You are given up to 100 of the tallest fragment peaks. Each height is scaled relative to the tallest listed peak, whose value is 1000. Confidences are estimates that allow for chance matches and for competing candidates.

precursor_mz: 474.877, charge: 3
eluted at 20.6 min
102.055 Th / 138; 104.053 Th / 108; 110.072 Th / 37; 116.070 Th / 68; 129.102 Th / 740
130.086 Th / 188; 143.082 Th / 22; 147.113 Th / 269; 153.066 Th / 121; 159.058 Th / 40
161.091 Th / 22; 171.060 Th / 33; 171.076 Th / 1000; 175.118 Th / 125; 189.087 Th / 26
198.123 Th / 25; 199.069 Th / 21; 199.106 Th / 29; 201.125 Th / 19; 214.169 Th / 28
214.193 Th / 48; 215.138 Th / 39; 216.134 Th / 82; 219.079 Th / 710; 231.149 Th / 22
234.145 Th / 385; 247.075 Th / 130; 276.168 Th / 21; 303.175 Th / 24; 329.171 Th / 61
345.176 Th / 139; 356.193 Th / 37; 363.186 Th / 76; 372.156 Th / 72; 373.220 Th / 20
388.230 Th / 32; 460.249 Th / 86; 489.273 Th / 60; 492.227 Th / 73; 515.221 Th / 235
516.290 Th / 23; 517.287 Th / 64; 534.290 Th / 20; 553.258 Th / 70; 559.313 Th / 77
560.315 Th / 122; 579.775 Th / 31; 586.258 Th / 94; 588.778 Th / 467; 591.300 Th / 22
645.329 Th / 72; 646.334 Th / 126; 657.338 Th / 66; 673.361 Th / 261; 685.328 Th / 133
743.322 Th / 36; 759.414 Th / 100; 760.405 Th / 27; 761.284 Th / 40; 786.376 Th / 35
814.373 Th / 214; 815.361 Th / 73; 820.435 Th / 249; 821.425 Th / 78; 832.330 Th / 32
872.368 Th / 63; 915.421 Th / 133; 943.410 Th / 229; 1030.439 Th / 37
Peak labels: 102.055 = imm. E, 104.053 = imm. M, 129.102 = y1-H2O, 130.086 = y1-NH3, 147.113 = y1, 216.134 = y2-H2O, 219.079 = a2, 234.145 = y2, 247.075 = b2, 345.176 = y3-H2O, 363.186 = y3, 492.227 = y4, 553.258 = y10 2+, 579.775 = y11-H2O 2+, 588.778 = y11 2+, 591.300 = y5, 761.284 = b7, 832.330 = b8
Call: DMAGRDDAVEESK (very high, 99%)
PTMs: none
Formula: C55H91N17O25S
Calculated monoisotopic mass: 1421.6093 Da
Intensity explained: 44%
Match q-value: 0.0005
Species: Dreissena polymorpha
Neutral mass: 1421.609 Da
Residues the ladder does not order: D1-M2, G4-D7

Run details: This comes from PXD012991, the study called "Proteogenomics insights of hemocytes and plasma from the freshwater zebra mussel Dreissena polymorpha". Species of origin: Dreissena polymorpha. The protease here was trypsin. Spectra were acquired on Q Exactive.